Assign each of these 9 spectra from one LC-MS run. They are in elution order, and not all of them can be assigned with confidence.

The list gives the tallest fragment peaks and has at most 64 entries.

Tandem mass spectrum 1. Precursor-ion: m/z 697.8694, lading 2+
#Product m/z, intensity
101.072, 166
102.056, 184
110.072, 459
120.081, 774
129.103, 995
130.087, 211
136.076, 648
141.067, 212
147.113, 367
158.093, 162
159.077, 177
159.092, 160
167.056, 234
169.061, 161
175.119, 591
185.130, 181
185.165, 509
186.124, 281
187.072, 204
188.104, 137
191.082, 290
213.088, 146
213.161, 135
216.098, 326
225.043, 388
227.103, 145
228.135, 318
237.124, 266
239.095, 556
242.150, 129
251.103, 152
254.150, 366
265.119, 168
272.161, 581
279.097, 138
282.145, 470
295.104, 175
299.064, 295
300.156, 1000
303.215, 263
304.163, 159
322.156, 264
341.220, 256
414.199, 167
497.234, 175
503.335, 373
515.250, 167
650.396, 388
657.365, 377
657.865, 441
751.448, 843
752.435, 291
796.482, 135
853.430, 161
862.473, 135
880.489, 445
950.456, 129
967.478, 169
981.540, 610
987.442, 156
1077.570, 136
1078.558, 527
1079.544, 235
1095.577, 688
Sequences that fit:
1. (fo)-GTLNTETFTVRK (confidence 90%)
Theoretical neutral mass: 1393.7201 Da
Bonds covered: 9 of 11
Protein: Large ribosomal subunit protein bL19 (rplS, A0A0K2GG95)
Taxon: Nitrospira moscoviensis
Fragment annotation:
- y1, 147.11
- y2, 303.22
- y4, 503.34
- y5, 650.40
- y6, 751.45
- y7, 880.49
- y8, 981.54
- y9, 1095.58
- b2, 187.07
- b3, 300.16
- b4, 414.20
- b5, 515.25
- y1-H2O, 129.10
- y1-NH3, 130.09
- y7-H2O, 862.47
- y9-H2O, 1077.57
- y9-NH3, 1078.56
- b2-H2O, 169.06
- b3-H2O, 282.15
- b5-H2O, 497.23
- a2, 159.08
- a3, 272.16
- internal NT-CO, 188.10
- internal NT, 216.10
- internal LN, 228.14
- imm E, 102.06
- imm F, 120.08

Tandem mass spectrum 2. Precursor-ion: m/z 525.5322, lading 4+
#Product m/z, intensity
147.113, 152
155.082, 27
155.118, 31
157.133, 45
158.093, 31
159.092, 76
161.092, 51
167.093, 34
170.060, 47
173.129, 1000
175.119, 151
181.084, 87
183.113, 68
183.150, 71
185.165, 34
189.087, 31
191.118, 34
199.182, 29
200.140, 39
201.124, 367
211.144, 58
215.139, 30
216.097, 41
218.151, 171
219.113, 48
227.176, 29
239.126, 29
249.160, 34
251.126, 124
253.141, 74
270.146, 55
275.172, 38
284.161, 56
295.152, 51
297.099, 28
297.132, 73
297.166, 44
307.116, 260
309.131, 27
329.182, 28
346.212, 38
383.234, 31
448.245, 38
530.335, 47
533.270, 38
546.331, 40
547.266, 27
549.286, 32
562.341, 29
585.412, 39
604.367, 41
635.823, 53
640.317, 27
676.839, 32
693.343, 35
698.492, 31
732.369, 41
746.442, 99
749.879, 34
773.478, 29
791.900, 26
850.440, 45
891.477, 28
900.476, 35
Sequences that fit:
1. SLVTSLLDH(cam)ERIETTEAK (confidence 45%)
2. SLVTSLLDHERIE(cam)TTEAK (confidence 15%)
3. SLVTSLLDHE(cam)RIETTEAK (confidence 15%)
4. none of these (confidence 25%)
These differ only in where the modification sits.
Fragment annotation (top candidate):
- y1, 147.11
- y2, 218.15
- y4, 448.25
- y5, 549.29
- y10^2, 635.82
- y11^2, 693.34
- y12^2, 749.88
- y15^2, 900.48
- b2, 201.12
- y2-H2O, 200.14
- y3-H2O, 329.18
- b2-H2O, 183.11
- b4-H2O, 383.23
- a2, 173.13
- internal TS-CO, 161.09
- internal TS, 189.09
- internal LL-CO, 199.18
- internal LL, 227.18

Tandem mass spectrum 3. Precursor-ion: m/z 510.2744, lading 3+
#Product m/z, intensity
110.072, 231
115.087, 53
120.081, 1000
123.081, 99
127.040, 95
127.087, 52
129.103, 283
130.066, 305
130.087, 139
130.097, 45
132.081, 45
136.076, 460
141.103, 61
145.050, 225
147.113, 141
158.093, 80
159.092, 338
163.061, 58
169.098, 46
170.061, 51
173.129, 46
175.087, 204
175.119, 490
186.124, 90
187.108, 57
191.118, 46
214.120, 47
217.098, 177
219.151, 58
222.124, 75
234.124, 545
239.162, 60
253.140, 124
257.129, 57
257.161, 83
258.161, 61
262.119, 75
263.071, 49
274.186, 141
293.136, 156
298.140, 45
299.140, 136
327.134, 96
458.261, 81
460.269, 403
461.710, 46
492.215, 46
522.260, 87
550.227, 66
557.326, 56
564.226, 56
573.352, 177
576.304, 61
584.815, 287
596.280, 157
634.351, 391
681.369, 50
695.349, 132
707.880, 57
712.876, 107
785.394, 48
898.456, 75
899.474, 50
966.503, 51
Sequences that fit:
1. NFVNRID(-h2o)DIWVR (confidence 45%)
2. NFVNRIDD(-h2o)IWVR (confidence 45%)
These differ only in where the modification sits.
Protein: Putative Nitrite oxidoreductase, cytochrome c containing membrane subunit (NITMOv2_3640, A0A0K2GHE3)
Taxon: Nitrospira moscoviensis
Fragment annotation (top candidate):
- y1, 175.12
- y2, 274.19
- y3, 460.27
- y4, 573.35
- y6, 785.39
- y9^2, 584.82
- y10^2, 634.35
- y11^2, 707.88
- b2, 262.12
- y1-NH3, 158.09
- y2-NH3, 257.16
- y3-NH3^2, 222.12
- y9-NH3^2, 576.30
- a2, 234.12
- internal VN-CO, 186.12
- internal VN, 214.12
- imm F, 120.08
- imm W, 159.09

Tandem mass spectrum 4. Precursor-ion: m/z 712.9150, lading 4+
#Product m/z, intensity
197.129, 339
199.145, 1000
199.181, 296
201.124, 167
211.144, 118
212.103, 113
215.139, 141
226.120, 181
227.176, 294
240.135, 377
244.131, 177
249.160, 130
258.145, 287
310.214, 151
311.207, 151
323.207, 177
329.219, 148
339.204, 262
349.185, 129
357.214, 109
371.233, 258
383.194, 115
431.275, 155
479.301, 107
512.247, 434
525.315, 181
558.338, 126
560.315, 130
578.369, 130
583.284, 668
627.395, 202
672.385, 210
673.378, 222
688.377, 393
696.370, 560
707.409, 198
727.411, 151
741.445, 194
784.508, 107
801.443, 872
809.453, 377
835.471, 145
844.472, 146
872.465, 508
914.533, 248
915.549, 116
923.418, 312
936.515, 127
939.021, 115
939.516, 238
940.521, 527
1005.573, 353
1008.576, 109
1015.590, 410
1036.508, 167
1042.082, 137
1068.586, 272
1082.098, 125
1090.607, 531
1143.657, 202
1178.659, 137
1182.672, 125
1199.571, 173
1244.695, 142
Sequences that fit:
1. VVVGSILPPKGVVEQTTQTIIQEQRK at M+1 (confidence 90%)
Theoretical neutral mass: 2846.6229 Da
Bonds covered: 11 of 25
Protein: Band 7 domain-containing protein (NITMOv2_1147, A0A0K2G9F0)
Taxon: Nitrospira moscoviensis
Fragment annotation:
- y3, 431.28
- y4, 560.32
- y5, 688.38
- y7, 914.53
- y8, 1015.59
- y8^3, 339.20
- y9, 1143.66
- y10, 1244.70
- y11^2, 673.38
- y18^2, 1042.08
- y19^2, 1090.61
- y19^3, 727.41
- b2, 199.15
- y19-NH3^2, 1082.10
- internal VGS-H2O, 226.12
- internal GSI-H2O, 240.14
- internal VGS, 244.13
- internal GSI, 258.15
- internal PPK, 323.21
- internal VGSI, 357.21
- internal PPKGV, 479.30
- internal PPKGVV, 578.37

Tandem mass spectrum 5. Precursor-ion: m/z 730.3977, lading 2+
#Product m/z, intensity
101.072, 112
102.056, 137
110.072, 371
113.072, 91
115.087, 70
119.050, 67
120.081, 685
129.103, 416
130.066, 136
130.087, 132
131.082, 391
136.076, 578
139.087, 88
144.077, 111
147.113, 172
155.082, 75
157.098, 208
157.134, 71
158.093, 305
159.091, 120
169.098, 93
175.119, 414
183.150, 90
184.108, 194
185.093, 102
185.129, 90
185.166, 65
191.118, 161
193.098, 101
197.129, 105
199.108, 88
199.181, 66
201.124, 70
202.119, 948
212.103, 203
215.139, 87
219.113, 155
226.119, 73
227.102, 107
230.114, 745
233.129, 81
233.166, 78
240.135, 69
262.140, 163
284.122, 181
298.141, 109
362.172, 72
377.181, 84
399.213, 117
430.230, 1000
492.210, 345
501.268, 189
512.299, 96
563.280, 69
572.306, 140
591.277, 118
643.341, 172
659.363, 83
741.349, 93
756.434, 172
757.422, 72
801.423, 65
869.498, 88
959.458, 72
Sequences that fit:
1. (cam)-TAFDVILAAAPADK (confidence 70%)
2. none of these (confidence 30%)
Fragment annotation:
- y1, 147.11
- y2, 262.14
- y4, 430.23
- y5, 501.27
- y6, 572.31
- y7, 643.34
- y8, 756.43
- b2, 230.11
- b3, 377.18
- b4, 492.21
- b5, 591.28
- y1-H2O, 129.10
- y1-NH3, 130.09
- b2-H2O, 212.10
- a1, 131.08
- a2, 202.12
- a5, 563.28
- internal LA-CO, 157.13
- internal AP, 169.10
- internal LA, 185.13
- internal AF-CO, 191.12
- internal AF, 219.11
- internal AAP, 240.14
- internal PAD, 284.12
- internal FDV, 362.17
- imm F, 120.08

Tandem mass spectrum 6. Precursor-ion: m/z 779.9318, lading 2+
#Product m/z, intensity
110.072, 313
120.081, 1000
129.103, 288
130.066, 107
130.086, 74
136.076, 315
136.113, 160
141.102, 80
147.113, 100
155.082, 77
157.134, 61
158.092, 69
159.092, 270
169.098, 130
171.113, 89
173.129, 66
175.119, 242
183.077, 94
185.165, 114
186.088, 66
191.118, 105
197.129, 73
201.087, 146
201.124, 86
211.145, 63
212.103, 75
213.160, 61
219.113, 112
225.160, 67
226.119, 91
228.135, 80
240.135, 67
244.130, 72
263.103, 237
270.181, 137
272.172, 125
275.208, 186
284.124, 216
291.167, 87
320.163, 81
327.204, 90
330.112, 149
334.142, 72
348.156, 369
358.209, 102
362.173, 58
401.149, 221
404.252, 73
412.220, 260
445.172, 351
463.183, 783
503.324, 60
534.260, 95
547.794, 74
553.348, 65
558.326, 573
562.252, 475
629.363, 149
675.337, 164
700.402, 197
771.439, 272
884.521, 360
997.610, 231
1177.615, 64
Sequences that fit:
1. (fo)-TAFDVILAAAPADKK (confidence 90%)
Theoretical neutral mass: 1557.8403 Da
Bonds covered: 11 of 14
Protein: Multifunctional fusion protein (rplJL, A0A0K2G9H7)
Taxon: Nitrospira moscoviensis
Fragment annotation:
- y1, 147.11
- y2, 275.21
- y5, 558.33
- y6, 629.36
- y7, 700.40
- y8, 771.44
- y9, 884.52
- y10, 997.61
- b2, 201.09
- b3, 348.16
- b4, 463.18
- b5, 562.25
- b6, 675.34
- y1-H2O, 129.10
- y1-NH3, 130.09
- b2-H2O, 183.08
- b4-H2O, 445.17
- a3, 320.16
- a5, 534.26
- internal AP-CO, 141.10
- internal AP, 169.10
- internal VI-CO, 185.17
- internal AF-CO, 191.12
- internal VI, 213.16
- internal AF, 219.11
- internal AAP, 240.14
- internal DK, 244.13
- internal FD, 263.10
- internal PAD, 284.12
- internal LAAA, 327.20
- internal AFD, 334.14
- internal FDV, 362.17
- internal PADK, 412.22
- imm F, 120.08

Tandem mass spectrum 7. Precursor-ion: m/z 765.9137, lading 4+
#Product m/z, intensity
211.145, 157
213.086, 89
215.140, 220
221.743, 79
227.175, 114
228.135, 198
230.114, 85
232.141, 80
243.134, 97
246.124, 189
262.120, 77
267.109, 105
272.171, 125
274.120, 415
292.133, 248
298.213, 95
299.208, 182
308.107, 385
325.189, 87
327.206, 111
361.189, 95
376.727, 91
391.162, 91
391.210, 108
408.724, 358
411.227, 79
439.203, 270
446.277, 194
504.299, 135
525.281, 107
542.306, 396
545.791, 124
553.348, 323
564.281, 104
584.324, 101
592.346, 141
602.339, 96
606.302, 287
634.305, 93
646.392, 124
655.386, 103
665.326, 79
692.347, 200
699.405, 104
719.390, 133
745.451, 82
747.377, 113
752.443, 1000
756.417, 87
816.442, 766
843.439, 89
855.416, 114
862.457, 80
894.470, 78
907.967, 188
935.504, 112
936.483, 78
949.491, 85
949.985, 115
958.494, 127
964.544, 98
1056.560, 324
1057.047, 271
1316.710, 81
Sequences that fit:
1. AYRIPPYGTALLMTHETLTIPINM(ox)IGR at M+2 (confidence 90%)
Theoretical neutral mass: 3057.6144 Da
Bonds covered: 11 of 26
Protein: Putative dCTP deaminase (NITMOv2_3786, A0A0K2GHR9)
Taxon: Nitrospira moscoviensis
Fragment annotation:
- y2, 232.14
- y5, 606.30
- y6, 719.39
- y7, 816.44
- y7^2, 408.72
- b3, 391.21
- b4, 504.30
- b10^2, 545.79
- b11^2, 602.34
- b15^2, 843.44
- b16^2, 907.97
- b17^2, 958.49
- y5-CH4SO, 542.31
- y6-CH4SO, 655.39
- y7-CH4SO, 752.44
- y7-CH4SO^2, 376.73
- b5-NH3, 584.32
- b17-H2O^2, 949.49
- b17-NH3^2, 949.99
- b19-H2O^2, 1056.56
- b19-NH3^2, 1057.05
- internal GTA, 230.11
- internal ALL, 298.21
- internal PIN, 325.19

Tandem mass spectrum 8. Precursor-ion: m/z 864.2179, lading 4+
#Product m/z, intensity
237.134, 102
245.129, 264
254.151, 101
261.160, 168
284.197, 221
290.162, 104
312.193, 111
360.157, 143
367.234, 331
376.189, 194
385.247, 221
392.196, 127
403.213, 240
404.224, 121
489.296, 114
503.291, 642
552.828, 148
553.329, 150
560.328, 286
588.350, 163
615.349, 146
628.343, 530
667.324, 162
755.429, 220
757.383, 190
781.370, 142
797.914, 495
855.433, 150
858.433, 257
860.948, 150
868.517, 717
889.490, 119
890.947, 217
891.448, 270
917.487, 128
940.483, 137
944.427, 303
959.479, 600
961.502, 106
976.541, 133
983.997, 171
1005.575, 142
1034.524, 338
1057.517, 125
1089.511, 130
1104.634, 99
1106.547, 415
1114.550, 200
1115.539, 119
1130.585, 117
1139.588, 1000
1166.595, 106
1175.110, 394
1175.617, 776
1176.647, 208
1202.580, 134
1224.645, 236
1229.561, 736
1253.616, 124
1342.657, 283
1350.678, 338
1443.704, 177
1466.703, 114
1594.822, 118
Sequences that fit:
1. KALDVEVLHVAPLTSVADYLVLGSAESDRQTR at M+1 (confidence 90%)
Theoretical neutral mass: 3451.8311 Da
Bonds covered: 13 of 31
Protein: Ribosomal silencing factor RsfS (rsfS, A0A0K2G977)
Taxon: Nitrospira moscoviensis
Fragment annotation:
- y3, 404.22
- y4, 560.33
- y14, 1594.82
- y14^2, 797.91
- y15^2, 855.43
- y16^2, 890.95
- y17^2, 940.48
- y18^2, 984.00
- y19^2, 1034.52
- y21^2, 1139.59
- y22^2, 1175.11
- y23^2, 1224.65
- b7, 755.43
- b8, 868.52
- b9, 1005.58
- b9^2, 503.29
- b10, 1104.63
- b10^2, 552.83
- b11^2, 588.35
- y11-NH3, 1202.58
- y21-H2O^2, 1130.59
- y22-NH3^2, 1166.60
- internal PLT, 312.19
- b10^2+i, 553.33
- y16^2+i, 891.45
- y22^2+i, 1175.62

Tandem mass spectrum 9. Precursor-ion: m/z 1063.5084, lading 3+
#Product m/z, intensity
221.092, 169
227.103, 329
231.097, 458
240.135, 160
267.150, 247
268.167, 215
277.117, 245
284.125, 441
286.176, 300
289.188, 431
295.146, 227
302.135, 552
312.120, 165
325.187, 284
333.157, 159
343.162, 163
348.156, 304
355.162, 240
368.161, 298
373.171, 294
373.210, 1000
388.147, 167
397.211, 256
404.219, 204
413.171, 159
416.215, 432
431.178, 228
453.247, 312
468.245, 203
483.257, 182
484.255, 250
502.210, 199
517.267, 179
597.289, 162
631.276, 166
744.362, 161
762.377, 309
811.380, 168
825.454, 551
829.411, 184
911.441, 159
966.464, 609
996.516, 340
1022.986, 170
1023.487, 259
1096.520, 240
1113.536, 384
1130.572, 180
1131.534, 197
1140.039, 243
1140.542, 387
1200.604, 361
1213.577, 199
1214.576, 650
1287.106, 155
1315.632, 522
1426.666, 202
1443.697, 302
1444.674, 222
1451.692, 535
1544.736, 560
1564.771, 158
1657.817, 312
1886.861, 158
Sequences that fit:
1. IATEAEFFSFGTNDLTQTTFGFSRDDAAK at M+1 (confidence 99%)
Theoretical neutral mass: 3186.4782 Da
Bonds covered: 16 of 28
Protein: Pyruvate, phosphate dikinase (ppdK, A0A0K2GF53)
Taxon: Nitrospira moscoviensis
Fragment annotation:
- y3, 289.19
- y4, 404.22
- y9, 966.46
- y10, 1113.54
- y11, 1214.58
- y12, 1315.63
- y13, 1443.70
- y14, 1544.74
- y15, 1657.82
- y15^2, 829.41
- y17, 1886.86
- y19^2, 1022.99
- y20^2, 1096.52
- y21^2, 1140.04
- y22^2, 1213.58
- y23^2, 1287.11
- b3, 286.18
- b7, 762.38
- y5-NH3, 502.21
- y7-NH3^2, 373.17
- y13-NH3, 1426.67
- y21-NH3^2, 1131.53
- b3-H2O, 268.17
- b4-H2O, 397.21
- b5-H2O, 468.25
- b6-H2O, 597.29
- b7-H2O, 744.36
- internal TE, 231.10
- internal FF-CO, 267.15
- internal EF, 277.12
- internal ATE-H2O, 284.13
- internal FF, 295.15
- internal ATE, 302.14
- internal NDL, 343.16
- internal AEF, 348.16
- internal GTND, 388.15
- internal TEAE, 431.18
- y19^2+i, 1023.49
- y21^2+i, 1140.54

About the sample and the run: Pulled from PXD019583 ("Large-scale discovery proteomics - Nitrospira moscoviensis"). Sampled organism(s): Nitrospira moscoviensis. The digesting enzyme was trypsin. The instrument in this experiment was Q Exactive.